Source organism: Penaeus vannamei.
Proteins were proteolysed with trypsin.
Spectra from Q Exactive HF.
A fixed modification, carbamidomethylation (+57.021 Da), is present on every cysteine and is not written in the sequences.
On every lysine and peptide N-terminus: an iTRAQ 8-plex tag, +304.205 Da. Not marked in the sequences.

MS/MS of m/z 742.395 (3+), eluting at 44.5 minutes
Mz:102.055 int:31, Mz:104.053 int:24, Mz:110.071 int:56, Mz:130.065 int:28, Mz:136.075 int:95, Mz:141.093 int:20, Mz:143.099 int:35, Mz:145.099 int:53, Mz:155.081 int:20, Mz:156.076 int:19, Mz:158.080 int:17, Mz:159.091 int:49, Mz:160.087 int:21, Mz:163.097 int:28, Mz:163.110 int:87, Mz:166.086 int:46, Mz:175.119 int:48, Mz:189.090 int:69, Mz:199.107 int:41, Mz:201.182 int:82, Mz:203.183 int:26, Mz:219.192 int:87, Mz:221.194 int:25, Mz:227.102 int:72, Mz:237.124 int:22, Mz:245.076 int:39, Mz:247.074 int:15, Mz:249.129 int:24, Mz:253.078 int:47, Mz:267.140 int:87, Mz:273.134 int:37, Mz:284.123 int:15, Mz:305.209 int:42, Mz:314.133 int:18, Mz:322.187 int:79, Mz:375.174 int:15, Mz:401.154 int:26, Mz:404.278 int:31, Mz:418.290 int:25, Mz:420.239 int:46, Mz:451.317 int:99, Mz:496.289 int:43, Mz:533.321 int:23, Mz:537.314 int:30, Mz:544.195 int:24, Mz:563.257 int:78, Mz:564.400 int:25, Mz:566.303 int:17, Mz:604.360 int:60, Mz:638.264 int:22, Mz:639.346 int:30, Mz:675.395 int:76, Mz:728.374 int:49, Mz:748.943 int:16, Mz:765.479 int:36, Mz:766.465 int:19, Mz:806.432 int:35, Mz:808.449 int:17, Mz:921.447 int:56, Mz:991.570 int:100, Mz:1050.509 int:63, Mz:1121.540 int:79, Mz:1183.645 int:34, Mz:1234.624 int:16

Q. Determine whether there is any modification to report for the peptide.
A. No modification to report.

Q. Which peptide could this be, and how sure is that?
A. DLAAMDEAIPESNLK, 90%

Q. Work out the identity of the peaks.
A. immonium E (102.055); immonium M (104.053); tag ion (305.209); internal PES (314.133); b1 (420.239); y1 (451.317); y6++ (496.289); b2 (533.321); y2 (564.400); b3 (604.360); b4 (675.395); y4 (765.479); b5 (806.432); y6 (991.570); b7 (1050.509); b8 (1121.540); b9 (1234.624)

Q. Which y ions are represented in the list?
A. y1, y2, y4 and y6.

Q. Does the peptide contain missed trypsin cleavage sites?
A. It has none.

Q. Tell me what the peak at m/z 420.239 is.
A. m/z 420.239 corresponds to b1, i.e. the first residue (D), charge 1+.

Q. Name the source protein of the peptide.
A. Chitin binding-like protein (C7M84_008559, A0A3R7MYW4), residues 29 to 43; the same sequence is also encoded elsewhere (other genes: 1).